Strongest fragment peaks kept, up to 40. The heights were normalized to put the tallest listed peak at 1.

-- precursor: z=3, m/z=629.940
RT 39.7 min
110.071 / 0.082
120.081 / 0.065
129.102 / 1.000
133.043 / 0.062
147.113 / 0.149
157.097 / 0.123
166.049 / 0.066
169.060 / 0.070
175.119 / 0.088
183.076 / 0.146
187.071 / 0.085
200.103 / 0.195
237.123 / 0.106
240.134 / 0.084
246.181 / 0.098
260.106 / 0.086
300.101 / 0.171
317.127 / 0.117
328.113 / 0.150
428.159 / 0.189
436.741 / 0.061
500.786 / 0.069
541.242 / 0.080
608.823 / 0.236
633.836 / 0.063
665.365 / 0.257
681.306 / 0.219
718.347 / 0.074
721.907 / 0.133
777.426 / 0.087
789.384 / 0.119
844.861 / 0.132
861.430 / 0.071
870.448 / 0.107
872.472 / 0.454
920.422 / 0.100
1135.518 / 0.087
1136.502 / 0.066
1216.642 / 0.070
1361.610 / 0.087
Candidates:
* AQPDDPESQMAC(cam)HVFR | 0.90
Modifications: carbamidomethylation on C12; Calculated monoisotopic mass: 1886.8040 Da; Intensity explained: 28%; Cleavages seen: 7 of 15; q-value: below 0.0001
Peaks accounted for: {"175.119": "y1", "718.347": "y5", "789.384": "y6", "920.422": "y7", "1135.518": "y9", "1361.610": "y11", "681.306": "y11^2", "844.861": "y14^2", "200.103": "b2", "183.076": "b2-NH3", "328.113": "internal PDD", "110.071": "immonium H", "120.081": "immonium F", "133.043": "immonium C(cam)"}

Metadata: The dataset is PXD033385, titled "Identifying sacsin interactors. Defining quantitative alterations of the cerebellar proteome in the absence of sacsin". Species listed for the study: Homo sapiens and Mus musculus. Recorded for this sample: strain: C57BL/6; material: cerebellum; genotype: Sacs knockout; extract: whole tissue lysate (8 M urea); method: Orbitrap Exploris 480. The protease used was trypsin. Fragmented by HCD.